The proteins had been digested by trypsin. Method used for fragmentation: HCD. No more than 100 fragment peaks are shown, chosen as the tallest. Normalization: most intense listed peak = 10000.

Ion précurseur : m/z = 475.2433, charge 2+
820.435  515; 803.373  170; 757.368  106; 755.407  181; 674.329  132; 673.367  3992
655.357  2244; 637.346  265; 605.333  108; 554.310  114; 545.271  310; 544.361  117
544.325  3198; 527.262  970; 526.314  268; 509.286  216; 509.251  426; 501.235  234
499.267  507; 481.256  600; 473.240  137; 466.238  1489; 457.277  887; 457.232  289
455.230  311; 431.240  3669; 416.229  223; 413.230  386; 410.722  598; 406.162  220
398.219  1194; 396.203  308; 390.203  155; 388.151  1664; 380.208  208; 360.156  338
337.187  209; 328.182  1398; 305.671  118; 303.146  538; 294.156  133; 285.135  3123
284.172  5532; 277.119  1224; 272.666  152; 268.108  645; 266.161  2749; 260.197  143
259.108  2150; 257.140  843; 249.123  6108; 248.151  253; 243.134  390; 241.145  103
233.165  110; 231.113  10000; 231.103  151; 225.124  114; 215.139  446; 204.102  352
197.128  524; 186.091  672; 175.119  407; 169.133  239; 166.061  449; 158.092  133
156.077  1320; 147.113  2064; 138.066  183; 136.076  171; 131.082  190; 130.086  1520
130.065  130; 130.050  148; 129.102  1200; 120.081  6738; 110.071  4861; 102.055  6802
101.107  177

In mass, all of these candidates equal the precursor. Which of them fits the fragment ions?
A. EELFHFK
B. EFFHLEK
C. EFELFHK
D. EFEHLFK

C
Matching b and y ions: 5 for A, 8 for B, 12 for C and 10 for D.

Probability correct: 99%
Identified fragments: 101.107 = immonium K, 102.055 = a1, 110.071 = immonium H, 120.081 = immonium F, 129.102 = y1-H2O, 130.086 = y1-NH3, 147.113 = y1, 215.139 = int(EL-CO), 225.124 = int(EL-H2O), 243.134 = int(EL), 249.123 = a2, 257.140 = int(FH-CO), 259.108 = b2-H2O, 266.161 = y2-H2O, 272.666 = y4²⁺, 277.119 = b2, 284.172 = y2, 285.135 = int(FH), 328.182 = y5-H2O²⁺, 337.187 = y5²⁺, 388.151 = b3-H2O, 390.203 = int(FEL), 398.219 = int(LFH), 406.162 = b3, 410.722 = y6²⁺, 413.230 = y3-H2O, 431.240 = y3, 466.238 = parent-H2O²⁺, 501.235 = b4-H2O, 526.314 = y4-H2O, 527.262 = int(ELFH), 544.325 = y4, 655.357 = y5-H2O, 673.367 = y5, 803.373 = b6, 820.435 = y6